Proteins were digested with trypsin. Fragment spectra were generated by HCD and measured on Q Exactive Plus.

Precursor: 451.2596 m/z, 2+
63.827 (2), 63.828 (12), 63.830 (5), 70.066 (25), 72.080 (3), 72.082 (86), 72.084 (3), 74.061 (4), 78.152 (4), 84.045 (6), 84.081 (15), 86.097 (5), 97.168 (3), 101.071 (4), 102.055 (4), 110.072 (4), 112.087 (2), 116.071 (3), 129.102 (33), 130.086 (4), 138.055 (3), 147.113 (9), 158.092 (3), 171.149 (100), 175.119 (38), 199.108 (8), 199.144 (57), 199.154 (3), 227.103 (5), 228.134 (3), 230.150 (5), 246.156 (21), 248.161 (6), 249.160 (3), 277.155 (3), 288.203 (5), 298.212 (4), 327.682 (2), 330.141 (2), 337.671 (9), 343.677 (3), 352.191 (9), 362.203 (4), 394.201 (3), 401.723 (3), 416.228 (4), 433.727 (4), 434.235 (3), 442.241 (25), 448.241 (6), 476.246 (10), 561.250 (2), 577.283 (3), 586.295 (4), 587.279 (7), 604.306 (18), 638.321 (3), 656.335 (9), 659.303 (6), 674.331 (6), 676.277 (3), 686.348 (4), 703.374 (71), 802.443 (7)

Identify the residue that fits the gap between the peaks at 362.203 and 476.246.
Gap: 114.043 | Match: asparagine (N) | Residue mass: 114.043

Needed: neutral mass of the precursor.
Mass (neutral) 900.505 Da, computed as (m/z − 1.00728) × 2.

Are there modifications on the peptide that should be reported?
No, none.

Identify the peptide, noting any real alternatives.
VVVQNSQK
Confidence: 99%

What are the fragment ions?
y1 at 147.113; y3 at 362.203; y4 at 476.246; y5 at 604.306; y6 at 703.374; y6++ at 352.191; y7 at 802.443; y7++ at 401.723; b2 at 199.144; b3 at 298.212; y1-H2O at 129.102; y1-NH3 at 130.086; y5-H2O at 586.295; y5-NH3 at 587.279; y6-NH3 at 686.348; y6-NH3++ at 343.677; a2 at 171.149; int(VQ) at 228.134; int(QNS) at 330.141; immonium V at 72.082; immonium Q-NH3 at 84.045; immonium K-NH3 at 84.081; immonium Q at 101.071

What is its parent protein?
Spectrin beta chain (beta-Spec, Q00963), residues 582 to 589.